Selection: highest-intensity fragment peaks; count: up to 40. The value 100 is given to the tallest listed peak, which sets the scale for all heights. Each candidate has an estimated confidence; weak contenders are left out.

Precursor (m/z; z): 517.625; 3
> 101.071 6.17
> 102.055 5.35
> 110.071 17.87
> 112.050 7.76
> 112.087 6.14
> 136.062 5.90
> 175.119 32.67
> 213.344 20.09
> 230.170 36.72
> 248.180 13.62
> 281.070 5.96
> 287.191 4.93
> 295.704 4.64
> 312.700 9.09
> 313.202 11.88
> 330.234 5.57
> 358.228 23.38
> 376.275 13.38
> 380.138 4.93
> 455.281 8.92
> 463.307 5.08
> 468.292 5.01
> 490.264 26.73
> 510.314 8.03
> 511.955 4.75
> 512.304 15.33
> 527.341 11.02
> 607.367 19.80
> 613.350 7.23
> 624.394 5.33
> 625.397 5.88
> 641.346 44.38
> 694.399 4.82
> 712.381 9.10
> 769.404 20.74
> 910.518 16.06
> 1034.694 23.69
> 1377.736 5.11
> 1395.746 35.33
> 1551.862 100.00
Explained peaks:
102.055	immonium E
112.087	immonium R-NH3
175.119	y1
230.170	cleaved tag
287.191	b1
312.700	y5 2+
455.281	b3
510.314	y4-NH3
512.304	b4
527.341	y4
607.367	y5-NH3
613.350	a5
624.394	y5
641.346	b5
694.399	y6-NH3
712.381	b6
769.404	b7
910.518	y9
Shortlist:
1) [TMT6plex]-GPAGEAGASPPVRR | almost certain, 99%
PTMs: a TMT 6/10/11-plex tag on the N-terminus
Formula: C63[13C]4H112N21[15N]O20
Calculated monoisotopic mass: 1549.8528 Da
Cleavages seen: 9 of 13
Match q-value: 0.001
Source protein: Beta-2-syntrophin (SNTB2, Q13425)
Measured neutral mass: 1549.853 Da
Residues the ladder does not order: P2-A3, A8-S9, P11-R13

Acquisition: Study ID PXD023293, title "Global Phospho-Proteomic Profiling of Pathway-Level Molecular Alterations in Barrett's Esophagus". The sample derives from Homo sapiens. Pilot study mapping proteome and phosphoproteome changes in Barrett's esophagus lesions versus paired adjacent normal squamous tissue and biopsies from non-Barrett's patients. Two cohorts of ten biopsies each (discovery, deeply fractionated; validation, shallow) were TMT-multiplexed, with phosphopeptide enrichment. Conditions of this sample: material: esophageal biopsy; multiplexed: Barrett's esophagus, paired adjacent normal and non-Barrett's control biopsies. Proteolysis: trypsin. MS/MS acquired on Q Exactive HF-X. Fragment m/z values are singly charged equivalents where a charge could be assigned, and as recorded otherwise.